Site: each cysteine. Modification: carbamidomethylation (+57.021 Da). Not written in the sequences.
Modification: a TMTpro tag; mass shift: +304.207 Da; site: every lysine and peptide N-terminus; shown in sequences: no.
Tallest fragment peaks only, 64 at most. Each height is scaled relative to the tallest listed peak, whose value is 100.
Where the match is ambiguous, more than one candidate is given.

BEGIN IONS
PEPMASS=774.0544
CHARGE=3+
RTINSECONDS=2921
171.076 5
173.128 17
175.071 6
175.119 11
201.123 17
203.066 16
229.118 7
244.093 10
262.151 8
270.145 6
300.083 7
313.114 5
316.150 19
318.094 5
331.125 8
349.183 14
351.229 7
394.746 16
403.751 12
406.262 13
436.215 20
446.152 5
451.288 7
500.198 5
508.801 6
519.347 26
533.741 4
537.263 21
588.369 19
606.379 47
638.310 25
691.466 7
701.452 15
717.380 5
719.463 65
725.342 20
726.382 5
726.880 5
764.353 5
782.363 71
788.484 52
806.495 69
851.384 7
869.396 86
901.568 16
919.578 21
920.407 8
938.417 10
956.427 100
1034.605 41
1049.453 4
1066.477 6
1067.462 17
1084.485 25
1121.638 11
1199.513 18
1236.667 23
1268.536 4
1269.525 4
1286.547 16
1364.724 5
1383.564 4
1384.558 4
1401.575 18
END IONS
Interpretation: TLSLSLDSDQSSGSTTSSSR
Reliability: 99%
Error: +2.2 ppm
Share of listed intensity explained: 92%
Bond coverage: 19 of 19
Source protein: Myotubularin-related protein 5 (Sbf1, Q6ZPE2)
Location: 1721-1740
Protein's organism: Mus musculus
Cleavage: one end was not made by the enzyme
Fragment matches: internal LS-CO 173.13; internal SS 175.07; y_1 175.12; internal LS 201.12; internal DS 203.07; internal LD 229.12; internal DQ 244.09; y_2 262.15; internal DSD-H2O 300.08; internal SDQ-H2O 313.11; internal SLD 316.15; internal DSD 318.09; internal SDQ 331.13; y_3 349.18; b_1 406.26; y_4 436.22; internal DSDQ 446.15; b_2 519.35; y_11-H2O(2+) 533.74; y_5 537.26; b_3-H2O 588.37; b_3 606.38; y_6 638.31; a_4 691.47; b_4-H2O 701.45; b_4 719.46; y_7 725.34; y_8-H2O 764.35; y_8 782.36; b_5-H2O 788.48; b_5 806.50; y_9-H2O 851.38; y_9 869.40; b_6-H2O 901.57; b_6 919.58; y_10-H2O 938.42; y_10 956.43; b_7 1034.61; y_11-H2O 1066.48; y_11-NH3 1067.46; y_11 1084.49; b_8 1121.64; y_12 1199.51; b_9 1236.67; y_13-H2O 1268.54; y_13-NH3 1269.53; y_13 1286.55; b_10 1364.72; y_14-H2O 1383.56; y_14-NH3 1384.56; y_14 1401.58

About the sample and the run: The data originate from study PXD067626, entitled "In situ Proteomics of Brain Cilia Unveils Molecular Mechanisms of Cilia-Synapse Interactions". The sample was obtained from Mus musculus. Conditions of this sample: extract: streptavidin-enriched biotinylated proteins. Enzyme: trypsin. Fragmentation method: HCD.